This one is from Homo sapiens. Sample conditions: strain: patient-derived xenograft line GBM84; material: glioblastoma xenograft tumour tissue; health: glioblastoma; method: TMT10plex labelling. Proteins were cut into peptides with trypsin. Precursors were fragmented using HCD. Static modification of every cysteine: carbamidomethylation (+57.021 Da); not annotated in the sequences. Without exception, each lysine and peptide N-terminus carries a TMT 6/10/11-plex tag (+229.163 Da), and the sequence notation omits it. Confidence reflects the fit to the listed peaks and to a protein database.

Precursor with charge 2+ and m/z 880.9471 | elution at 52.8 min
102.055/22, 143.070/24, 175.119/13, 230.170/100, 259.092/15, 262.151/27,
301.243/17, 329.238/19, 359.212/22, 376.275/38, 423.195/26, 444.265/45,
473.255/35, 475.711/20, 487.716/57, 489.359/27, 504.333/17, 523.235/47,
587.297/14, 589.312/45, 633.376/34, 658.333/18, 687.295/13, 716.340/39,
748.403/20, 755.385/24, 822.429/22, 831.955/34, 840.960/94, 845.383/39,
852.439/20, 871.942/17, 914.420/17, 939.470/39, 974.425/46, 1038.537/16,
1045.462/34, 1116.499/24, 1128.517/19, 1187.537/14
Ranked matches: {"VDY[Phospho]VQVDEQK": "99%"}
Error: -0.2 ppm
Intensity explained: 34%
Backbone bonds with an ion: 8 of 9
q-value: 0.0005
Protein: GRB2-associated-binding protein 3 (GAB3, Q8WWW8)
Location: 558-567
Species: Homo sapiens
Order not fixed by the main ion series: V4-Q5
Peak identities: 376.275 y1 +K, 504.333 y2 +Q, 633.376 y3 +E, 748.403 y4 +D, 329.238 b1 +V, 444.265 b2 +D, 687.295 b3 +Y[Phospho], 914.420 b5 +VQ, 1128.517 b7 +VD, 301.243 a1, 831.955 parent-H3PO4++, 871.942 parent-H2O++, 102.055 imm E, 230.170 intact tag